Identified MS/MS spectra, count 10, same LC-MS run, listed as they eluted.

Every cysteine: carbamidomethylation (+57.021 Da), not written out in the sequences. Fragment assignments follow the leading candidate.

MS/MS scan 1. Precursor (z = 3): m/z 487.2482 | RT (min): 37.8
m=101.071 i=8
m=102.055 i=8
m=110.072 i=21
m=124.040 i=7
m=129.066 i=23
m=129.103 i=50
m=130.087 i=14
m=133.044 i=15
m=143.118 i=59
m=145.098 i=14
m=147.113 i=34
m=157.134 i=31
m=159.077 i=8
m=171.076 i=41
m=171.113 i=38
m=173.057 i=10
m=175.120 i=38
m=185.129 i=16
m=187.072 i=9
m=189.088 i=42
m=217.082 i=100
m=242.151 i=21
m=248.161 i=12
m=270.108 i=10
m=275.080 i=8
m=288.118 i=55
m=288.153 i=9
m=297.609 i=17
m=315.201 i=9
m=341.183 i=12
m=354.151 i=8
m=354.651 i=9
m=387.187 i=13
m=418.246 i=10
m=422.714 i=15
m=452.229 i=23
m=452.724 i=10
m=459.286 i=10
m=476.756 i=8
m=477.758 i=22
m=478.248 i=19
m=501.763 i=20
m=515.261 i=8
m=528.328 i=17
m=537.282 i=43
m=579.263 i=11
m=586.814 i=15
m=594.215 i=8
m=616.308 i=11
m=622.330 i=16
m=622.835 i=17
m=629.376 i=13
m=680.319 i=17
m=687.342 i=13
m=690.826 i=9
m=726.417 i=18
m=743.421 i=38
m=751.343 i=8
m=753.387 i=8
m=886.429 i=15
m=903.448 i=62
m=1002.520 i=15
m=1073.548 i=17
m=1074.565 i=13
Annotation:
y1	147.113
y3	315.201
y5	528.328
y6	629.376
y7	743.421
y8	903.448
y8^2	452.229
y9	1002.520
y9^2	501.763
y10	1073.548
y10^2	537.282
y11^2	586.814
y12^2	622.330
b2	217.082
b3	288.118
b4	387.187
y1-18	129.103
y1-17	130.087
y8-17	886.429
b3-18	270.108
a2	189.088
int(AV-28)	143.118
int(TG)	159.077
int(AV)	171.113
int(DA)	187.072
int(AVA)	242.151
int(CN)	275.080
imm. C(cam)	133.044
y12^2 M+1	622.835
Best hit: TDAVAVCNTGRPAK (99%)

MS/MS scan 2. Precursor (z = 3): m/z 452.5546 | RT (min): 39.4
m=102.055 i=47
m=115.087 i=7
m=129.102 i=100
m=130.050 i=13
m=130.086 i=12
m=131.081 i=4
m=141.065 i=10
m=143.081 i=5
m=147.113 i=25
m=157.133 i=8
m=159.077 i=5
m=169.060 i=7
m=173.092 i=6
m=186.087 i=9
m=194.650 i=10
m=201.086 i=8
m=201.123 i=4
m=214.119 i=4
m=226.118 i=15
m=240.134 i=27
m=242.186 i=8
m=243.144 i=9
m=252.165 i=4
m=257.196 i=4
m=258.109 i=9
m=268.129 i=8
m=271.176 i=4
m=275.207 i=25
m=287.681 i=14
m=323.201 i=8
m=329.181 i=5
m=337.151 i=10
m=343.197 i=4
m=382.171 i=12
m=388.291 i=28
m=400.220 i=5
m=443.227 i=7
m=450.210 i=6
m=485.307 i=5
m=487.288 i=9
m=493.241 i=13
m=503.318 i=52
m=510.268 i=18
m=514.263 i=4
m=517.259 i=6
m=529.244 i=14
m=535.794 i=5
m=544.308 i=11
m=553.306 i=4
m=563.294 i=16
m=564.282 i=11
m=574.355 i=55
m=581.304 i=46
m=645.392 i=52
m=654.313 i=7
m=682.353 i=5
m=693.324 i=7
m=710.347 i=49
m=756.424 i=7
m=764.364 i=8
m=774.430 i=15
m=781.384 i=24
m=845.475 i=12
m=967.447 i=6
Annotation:
y4	517.259
y5	654.313
y8^2	450.210
y10^2	529.244
b3	186.087
Best hit: GGAISASSAHMNPR (90%)

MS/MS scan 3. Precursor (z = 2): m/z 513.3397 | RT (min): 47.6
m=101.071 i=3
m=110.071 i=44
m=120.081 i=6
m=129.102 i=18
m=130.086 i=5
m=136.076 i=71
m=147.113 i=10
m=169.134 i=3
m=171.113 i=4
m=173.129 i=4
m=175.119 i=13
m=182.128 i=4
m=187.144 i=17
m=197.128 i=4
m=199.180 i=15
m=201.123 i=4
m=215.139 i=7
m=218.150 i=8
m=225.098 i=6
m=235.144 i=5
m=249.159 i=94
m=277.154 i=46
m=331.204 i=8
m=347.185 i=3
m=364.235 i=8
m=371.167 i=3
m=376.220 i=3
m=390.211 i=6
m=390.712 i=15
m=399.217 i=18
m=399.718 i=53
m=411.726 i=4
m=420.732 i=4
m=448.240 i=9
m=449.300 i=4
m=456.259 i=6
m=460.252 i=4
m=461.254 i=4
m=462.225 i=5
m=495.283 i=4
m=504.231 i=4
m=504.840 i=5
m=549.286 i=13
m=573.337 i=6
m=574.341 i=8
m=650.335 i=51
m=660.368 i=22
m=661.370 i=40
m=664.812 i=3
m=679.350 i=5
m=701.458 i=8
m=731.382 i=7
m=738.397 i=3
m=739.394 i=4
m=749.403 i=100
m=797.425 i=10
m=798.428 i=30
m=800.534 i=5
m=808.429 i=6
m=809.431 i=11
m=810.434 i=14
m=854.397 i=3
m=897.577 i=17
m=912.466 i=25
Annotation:
y1	147.113
y4	376.220
y7	701.458
y8	800.534
y9	897.577
y9^2	449.300
y1-18	129.102
y1-17	130.086
Best hit: KPVLIVAGTK (90%)
Likely also present: LYVTTTEAK, 2+, precursor 513.28. Ions: y2 218.150, b2 277.154, y4 448.240, y5 549.286, y6 650.335, y7 749.403, y8 912.466

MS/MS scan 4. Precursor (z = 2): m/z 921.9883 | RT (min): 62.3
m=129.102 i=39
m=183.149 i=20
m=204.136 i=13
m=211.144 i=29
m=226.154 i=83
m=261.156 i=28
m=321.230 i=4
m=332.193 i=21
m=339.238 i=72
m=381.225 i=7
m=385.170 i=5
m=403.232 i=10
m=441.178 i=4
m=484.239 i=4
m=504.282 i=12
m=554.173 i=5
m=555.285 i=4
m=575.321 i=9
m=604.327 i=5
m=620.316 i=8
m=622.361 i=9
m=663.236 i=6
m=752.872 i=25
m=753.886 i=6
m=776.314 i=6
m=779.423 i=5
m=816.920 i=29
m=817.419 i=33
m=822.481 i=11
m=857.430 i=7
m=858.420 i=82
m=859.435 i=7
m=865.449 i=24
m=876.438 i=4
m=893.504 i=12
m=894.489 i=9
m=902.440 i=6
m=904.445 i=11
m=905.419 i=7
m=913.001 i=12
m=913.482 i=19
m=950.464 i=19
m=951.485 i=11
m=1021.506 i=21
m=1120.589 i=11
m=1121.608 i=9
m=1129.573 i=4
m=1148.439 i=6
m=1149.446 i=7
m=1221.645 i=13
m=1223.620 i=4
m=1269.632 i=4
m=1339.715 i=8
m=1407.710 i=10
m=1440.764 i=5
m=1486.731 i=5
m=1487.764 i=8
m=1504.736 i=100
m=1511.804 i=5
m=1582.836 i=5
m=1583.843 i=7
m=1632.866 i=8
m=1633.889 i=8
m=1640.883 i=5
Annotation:
y2	204.136
y3	261.156
y4	332.193
y5	403.232
y6	504.282
y7	575.321
y9	779.423
y11	950.464
y12	1021.506
y13	1120.589
y14	1221.645
y16	1407.710
y17	1504.736
y17^2	752.872
y18	1632.866
y18^2	816.920
y19^2	865.449
b2	211.144
b3	339.238
b6	622.361
b8	822.481
b9	893.504
b12	1121.608
b14	1339.715
b15	1440.764
b16	1511.804
b17	1582.836
y1-18	129.102
y10-17	876.438
y17-18	1486.731
b3-18	321.230
a2	183.149
prec-18^2	913.001
prec-17^2	913.482
int(PGETVA)	555.285
y18^2 M+1	817.419
b17 M+1	1583.843
Best hit: LPKPGETVAGNGFATAAGGK (99%)

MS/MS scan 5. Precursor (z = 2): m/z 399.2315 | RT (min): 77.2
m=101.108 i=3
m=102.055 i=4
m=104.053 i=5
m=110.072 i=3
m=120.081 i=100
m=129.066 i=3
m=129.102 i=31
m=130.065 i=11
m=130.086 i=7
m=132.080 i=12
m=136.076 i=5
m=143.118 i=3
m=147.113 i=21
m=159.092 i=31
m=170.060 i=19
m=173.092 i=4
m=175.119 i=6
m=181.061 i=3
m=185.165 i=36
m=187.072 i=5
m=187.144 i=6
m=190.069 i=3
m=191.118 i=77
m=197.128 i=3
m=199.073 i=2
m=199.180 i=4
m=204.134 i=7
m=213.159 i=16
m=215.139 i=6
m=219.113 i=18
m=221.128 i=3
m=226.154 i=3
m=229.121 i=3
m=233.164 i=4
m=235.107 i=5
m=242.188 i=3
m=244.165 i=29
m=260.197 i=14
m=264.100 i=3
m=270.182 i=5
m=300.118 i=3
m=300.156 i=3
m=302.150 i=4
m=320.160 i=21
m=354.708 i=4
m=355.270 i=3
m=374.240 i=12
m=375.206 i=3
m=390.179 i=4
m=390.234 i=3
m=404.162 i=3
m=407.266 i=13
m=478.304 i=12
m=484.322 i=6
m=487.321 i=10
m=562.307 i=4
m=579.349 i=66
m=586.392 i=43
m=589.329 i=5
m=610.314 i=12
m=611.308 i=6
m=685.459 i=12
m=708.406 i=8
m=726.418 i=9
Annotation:
y1	147.113
y2	260.197
y3	407.266
y4	478.304
y5	579.349
y6	726.418
b2	219.113
b3	320.160
y1-18	129.102
y1-17	130.086
y2-18	242.188
y3-17	390.234
y6-18	708.406
y6-18^2	354.708
b3-18	302.150
a2	191.118
int(TA)	173.092
imm. K	101.108
imm. F	120.081
Best hit: AFTAFLK (99%)
Likely also present: IVVIGLGK, 2+, precursor 399.78. Ions: y2 204.134, b2 213.159, y4 374.240, y5 487.321, y6 586.392, y7 685.459

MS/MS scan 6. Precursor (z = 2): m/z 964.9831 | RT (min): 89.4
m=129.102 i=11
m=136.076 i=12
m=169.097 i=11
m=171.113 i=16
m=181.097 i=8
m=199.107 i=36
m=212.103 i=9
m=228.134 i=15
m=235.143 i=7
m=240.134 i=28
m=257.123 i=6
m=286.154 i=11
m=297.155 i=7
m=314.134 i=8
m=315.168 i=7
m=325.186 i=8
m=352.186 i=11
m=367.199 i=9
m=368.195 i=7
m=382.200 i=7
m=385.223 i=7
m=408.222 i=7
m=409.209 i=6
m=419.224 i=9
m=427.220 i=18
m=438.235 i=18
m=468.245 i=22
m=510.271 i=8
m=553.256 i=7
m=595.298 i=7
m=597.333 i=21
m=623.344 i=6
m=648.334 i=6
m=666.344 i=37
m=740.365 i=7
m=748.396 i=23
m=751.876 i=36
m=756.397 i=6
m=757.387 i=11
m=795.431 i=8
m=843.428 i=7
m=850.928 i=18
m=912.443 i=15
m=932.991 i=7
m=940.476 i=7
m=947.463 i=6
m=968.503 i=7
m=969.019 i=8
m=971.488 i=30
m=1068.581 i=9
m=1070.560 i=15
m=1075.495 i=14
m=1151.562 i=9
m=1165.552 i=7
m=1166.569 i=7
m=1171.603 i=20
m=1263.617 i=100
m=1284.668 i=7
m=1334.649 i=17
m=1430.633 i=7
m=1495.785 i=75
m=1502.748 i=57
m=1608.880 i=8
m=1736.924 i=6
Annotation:
y3	352.186
y7	795.431
y11	1166.569
y12	1263.617
y13	1334.649
y15	1502.748
y15^2	751.876
y17^2	850.928
b4	427.220
b7	666.344
y2-18	171.113
b4-18	409.209
b7-18	648.334
int(PAA)	240.134
int(AAN)	257.123
int(DPT)	314.134
int(PTPA)	367.199
int(PAAPA)	408.222
int(PTPAA)	438.235
imm. Y	136.076
Best hit: LDPTPAAPAANDKESVYGL (90%)
Likely also present: INSASANVTVAGAGALPNLTVGASHTVSGQK, 3+, precursor 964.84. Ions: b2 228.134, b3 315.168, y4 419.224, y7 756.397, b8 757.387, y8 843.428, y10 971.488, y11 1070.560, y12 1171.603, y15 1495.785, y18 1736.924

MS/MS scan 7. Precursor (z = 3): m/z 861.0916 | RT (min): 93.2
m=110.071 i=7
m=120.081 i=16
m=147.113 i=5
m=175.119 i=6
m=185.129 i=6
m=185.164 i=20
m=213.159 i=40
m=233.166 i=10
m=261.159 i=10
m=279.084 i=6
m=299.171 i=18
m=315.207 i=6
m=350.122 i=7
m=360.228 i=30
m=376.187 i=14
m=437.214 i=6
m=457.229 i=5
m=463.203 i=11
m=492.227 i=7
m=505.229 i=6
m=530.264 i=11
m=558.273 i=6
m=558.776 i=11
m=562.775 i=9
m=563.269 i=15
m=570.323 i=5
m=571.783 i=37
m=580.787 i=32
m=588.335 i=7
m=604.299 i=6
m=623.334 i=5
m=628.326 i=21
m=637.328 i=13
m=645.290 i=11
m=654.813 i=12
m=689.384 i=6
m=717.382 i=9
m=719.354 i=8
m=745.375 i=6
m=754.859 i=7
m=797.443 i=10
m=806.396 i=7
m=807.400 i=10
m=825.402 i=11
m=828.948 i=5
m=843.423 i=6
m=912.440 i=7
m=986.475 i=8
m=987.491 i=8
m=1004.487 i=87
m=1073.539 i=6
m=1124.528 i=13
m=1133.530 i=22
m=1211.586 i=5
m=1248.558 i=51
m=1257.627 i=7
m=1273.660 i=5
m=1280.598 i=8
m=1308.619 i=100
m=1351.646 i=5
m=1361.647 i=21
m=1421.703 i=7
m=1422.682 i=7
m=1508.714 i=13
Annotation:
y1	175.119
y10	1124.528
y10^2	562.775
y11	1211.586
y12	1308.619
y12^2	654.813
y13	1421.703
b2	185.129
b4	437.214
b8	825.402
b10^2	530.264
b11^2	580.787
b12	1273.660
b12^2	637.328
b8-18	807.400
b11-18^2	571.783
b12-18^2	628.326
imm. H	110.071
imm. F	120.081
Best hit: IADHSTSLPHTIPSPDYFAAEVGR (90%)

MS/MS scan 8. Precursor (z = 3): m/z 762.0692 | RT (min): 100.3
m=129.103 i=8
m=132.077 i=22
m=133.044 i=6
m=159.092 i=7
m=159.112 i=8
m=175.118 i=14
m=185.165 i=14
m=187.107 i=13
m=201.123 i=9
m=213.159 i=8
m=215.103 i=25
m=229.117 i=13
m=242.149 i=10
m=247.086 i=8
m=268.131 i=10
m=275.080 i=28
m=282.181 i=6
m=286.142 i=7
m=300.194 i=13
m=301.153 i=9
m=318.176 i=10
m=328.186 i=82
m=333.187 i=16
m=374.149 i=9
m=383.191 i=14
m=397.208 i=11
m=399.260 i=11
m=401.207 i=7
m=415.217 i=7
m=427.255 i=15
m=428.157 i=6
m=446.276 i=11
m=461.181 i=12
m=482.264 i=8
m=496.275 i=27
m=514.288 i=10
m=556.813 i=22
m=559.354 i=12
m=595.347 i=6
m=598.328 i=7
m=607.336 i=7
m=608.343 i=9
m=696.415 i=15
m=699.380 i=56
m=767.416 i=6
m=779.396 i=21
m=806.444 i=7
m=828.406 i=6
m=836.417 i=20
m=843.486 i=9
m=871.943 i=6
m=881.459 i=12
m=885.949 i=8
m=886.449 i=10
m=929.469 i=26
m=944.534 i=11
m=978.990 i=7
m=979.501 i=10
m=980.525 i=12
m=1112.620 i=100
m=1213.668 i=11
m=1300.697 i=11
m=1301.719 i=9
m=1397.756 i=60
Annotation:
y1	175.118
y3	333.187
y4	446.276
y5	559.354
y6	696.415
y7	843.486
y8	944.534
y10	1112.620
y10^2	556.813
y11	1213.668
y11^2	607.336
y12	1300.697
y13	1397.756
y13^2	699.380
y14^2	779.396
y15^2	836.417
y16^2	885.949
y17^2	929.469
y18^2	978.990
b2	215.103
b3	328.186
b4	427.255
b5	514.288
y11-18^2	598.328
b5-18	496.275
b6-18	595.347
a2	187.107
a3	300.194
a4	399.260
int(IV-28)	185.165
int(IS)	201.123
int(IV)	213.159
int(DI)	229.117
int(NC-28)	247.086
int(PST-18)	268.131
int(NC)	275.080
int(PST)	286.142
int(SVN)	301.153
int(VNC)	374.149
int(PSTP)	383.191
int(DIVS)	415.217
int(SVNC)	461.181
imm. C(cam)	133.044
y16^2 M+1	886.449
Best hit: VDIVSVNCPSTPATFHLISAR (90%)

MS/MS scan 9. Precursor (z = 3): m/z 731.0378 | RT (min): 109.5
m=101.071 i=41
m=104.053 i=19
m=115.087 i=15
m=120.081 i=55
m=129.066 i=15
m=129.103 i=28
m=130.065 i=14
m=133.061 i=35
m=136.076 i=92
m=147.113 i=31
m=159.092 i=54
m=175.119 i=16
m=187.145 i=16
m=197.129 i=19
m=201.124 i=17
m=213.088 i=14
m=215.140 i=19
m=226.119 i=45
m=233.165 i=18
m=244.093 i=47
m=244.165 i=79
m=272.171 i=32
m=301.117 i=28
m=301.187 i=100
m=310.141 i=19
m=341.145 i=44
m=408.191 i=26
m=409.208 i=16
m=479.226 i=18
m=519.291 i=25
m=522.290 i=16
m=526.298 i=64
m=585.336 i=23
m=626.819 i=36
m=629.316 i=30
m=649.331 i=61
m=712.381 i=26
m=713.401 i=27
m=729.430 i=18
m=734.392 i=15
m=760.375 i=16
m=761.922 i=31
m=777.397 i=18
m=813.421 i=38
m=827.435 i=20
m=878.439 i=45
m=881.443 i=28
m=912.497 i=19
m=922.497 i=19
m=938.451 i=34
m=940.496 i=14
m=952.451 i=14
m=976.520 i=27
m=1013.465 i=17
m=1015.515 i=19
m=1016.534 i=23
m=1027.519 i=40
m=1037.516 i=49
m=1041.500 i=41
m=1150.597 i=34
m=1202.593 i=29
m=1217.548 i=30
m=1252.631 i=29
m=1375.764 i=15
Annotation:
y1	147.113
y3	408.191
y4	479.226
y6	649.331
y7	777.397
y8	878.439
y9	1041.500
b6	629.316
b9	938.451
b10	1037.516
b11	1150.597
y1-18	129.103
y6-64	585.336
y7-17	760.375
int(DPP)	310.141
int(PPDV)	409.208
int(PPDVL)	522.290
imm. Q	101.071
imm. M	104.053
imm. Y	136.076
Best hit: LGLETDPPDVLYTQGLANM[Oxidation]K (99%)

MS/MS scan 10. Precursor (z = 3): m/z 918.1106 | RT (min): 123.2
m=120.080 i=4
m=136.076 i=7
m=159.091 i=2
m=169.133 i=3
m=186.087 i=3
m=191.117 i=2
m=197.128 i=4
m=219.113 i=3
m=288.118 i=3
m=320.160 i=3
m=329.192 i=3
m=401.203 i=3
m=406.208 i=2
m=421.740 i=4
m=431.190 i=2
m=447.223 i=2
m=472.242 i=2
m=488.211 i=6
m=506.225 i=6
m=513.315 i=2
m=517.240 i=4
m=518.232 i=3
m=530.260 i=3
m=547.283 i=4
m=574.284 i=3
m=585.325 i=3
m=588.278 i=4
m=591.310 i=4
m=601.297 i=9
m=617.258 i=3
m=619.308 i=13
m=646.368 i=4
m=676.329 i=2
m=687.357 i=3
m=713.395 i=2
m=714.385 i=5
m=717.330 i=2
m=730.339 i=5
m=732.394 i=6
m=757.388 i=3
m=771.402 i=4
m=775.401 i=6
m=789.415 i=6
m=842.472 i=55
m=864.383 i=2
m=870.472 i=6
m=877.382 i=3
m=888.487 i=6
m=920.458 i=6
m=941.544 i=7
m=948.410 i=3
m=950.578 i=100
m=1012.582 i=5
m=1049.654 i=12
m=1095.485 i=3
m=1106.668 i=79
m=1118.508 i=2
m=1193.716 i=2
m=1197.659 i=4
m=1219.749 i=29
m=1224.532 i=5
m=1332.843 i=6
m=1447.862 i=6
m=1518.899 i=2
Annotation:
y5	547.283
y8	842.472
y8^2	421.740
y9	941.544
y10	1012.582
y12	1197.659
b8	877.382
b9	948.410
b10	1095.485
b11	1224.532
y5-17	530.260
int(PAFD)	431.190
int(AFDL)	447.223
int(PAYGQ)	517.240
int(PAYGQA)	588.278
imm. F	120.080
imm. Y	136.076
Best hit: MDSPAFDLAFEPAYGQAVPVVSGVER (90%)

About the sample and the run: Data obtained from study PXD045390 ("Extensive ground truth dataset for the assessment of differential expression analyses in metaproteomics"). The digesting enzyme was trypsin. Which instrument and fragmentation? Orbitrap Exploris 480 and HCD.